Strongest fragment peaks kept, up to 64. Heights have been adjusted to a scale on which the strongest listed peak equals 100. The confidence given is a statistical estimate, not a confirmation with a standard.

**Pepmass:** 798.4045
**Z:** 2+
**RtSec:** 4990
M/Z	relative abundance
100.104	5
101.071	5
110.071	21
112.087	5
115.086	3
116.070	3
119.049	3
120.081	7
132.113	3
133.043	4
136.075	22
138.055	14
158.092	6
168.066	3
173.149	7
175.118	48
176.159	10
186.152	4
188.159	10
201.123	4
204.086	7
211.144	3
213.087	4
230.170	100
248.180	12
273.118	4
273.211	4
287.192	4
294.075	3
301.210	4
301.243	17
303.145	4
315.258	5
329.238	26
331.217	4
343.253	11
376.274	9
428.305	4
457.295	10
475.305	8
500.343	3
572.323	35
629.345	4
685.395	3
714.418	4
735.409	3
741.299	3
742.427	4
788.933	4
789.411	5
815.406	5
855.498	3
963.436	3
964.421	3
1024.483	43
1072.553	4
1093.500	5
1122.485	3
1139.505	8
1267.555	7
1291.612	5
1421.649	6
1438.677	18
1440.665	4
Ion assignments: y1 +R (175.118), y6 (741.299), y9 +GLL (1024.483), y10 +N(+0.98) (1139.505), y11 +Q (1267.555), b1 +(+229.16)-V (329.238), b2 +Q (457.295), b3 +N(+0.98) (572.323), b4 +G (629.345), b5 +L (742.427), b6 +L (855.498), b8 +GC(+57.02) (1072.553), y1-17 (158.092), y2-17 (273.118), y10-17 (1122.485), a1 (301.243), p-18^2 (789.411), imm(Q) (101.071), imm(R-17) (112.087), imm(C(cam)) (133.043), imm(Y) (136.075), whole tag (230.170)
Best hit: (+229.16)-VQN(+0.98)GLLGC(+57.02)YADR [0.99]
PTMs: a TMT 6/10/11-plex tag on the N-terminus, deamidation on N3 and carbamidomethylation on C8
Calculated monoisotopic mass: 1594.7976 Da
Error: -2.0 ppm
Explained intensity: 60%
Source protein: Fc gamma binding protein (FCGBP, A0A3Q2I7S8)
Residues: 552-563
Taxon: Equus caballus
Precursor neutral mass: 1594.794 Da

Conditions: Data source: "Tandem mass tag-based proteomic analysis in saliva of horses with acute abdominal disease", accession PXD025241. The sample under study is from Equus caballus. Experimental condition: material: saliva; mixed conditions: acute abdominal disease and healthy horses with pooled internal standard. Digestion of the proteins employed trypsin. Acquired on Q Exactive Plus.